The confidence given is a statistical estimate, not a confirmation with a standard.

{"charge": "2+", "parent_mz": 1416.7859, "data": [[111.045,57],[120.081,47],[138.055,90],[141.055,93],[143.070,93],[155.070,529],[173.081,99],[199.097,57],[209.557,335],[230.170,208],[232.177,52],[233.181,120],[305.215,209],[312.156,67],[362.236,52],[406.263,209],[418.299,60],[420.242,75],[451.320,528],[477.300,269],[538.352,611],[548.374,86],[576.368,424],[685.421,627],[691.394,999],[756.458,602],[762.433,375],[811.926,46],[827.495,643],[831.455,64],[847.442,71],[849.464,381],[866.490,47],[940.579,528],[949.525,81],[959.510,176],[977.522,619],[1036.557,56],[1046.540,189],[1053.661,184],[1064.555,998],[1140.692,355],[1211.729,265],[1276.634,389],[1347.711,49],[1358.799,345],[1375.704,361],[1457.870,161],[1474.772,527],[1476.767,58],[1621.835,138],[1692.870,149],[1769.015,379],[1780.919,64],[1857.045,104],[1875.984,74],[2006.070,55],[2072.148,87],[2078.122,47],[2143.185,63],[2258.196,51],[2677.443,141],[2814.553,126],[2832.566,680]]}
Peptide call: (tmtpro)-TAVDASQSPDVVFASILAAFSK(tmtpro)
Confidence: confident
PTMs: a TMTpro tag on the N-terminus and a TMTpro tag on K22
Elemental formula: C116[13C]14H208N26[15N]4O39
Calculated mass: 2831.5566 Da
Matched intensity: 82%
Bond coverage: 20 of 21
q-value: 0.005
Protein's organism: Python bivittatus
Measured neutral mass: 2831.557 Da
Peak labels: 120.081: immonium F | 305.215: intact tag | 312.156: internal PDV | 406.263: b1 | 451.320: y1 | 477.300: b2 | 538.352: y2 | 548.374: a3 | 576.368: b3 | 685.421: y3 | 691.394: b4 | 756.458: y4 | 762.433: b5 | 827.495: y5 | 831.455: b6-H2O | 849.464: b6 | 940.579: y6 | 949.525: a7 | 959.510: b7-H2O | 977.522: b7 | 1036.557: a8 | 1046.540: b8-H2O | 1053.661: y7 | 1064.555: b8 | 1140.692: y8 | 1211.729: y9 | 1276.634: b10 | 1347.711: a11 | 1358.799: y10 | 1375.704: b11 | 1457.870: y11 | 1474.772: b12 | 1621.835: b13 | 1692.870: b14 | 1769.015: y14 | 2006.070: b17 | 2832.566: parent

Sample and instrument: The sample analysed here came from Python bivittatus. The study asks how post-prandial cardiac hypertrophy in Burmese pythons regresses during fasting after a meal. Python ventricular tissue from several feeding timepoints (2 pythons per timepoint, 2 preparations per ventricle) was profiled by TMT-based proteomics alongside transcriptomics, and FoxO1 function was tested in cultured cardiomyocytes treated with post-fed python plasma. Experimental condition: material: heart ventricle tissue; mixed: pooled feeding timepoints (TMT multiplex). Cleavage enzyme: trypsin. Tandem mass spectra were obtained on Q Exactive HF-X. Peaks come from MaxQuant's processed lists, in which most multiply charged fragments are given as 1+.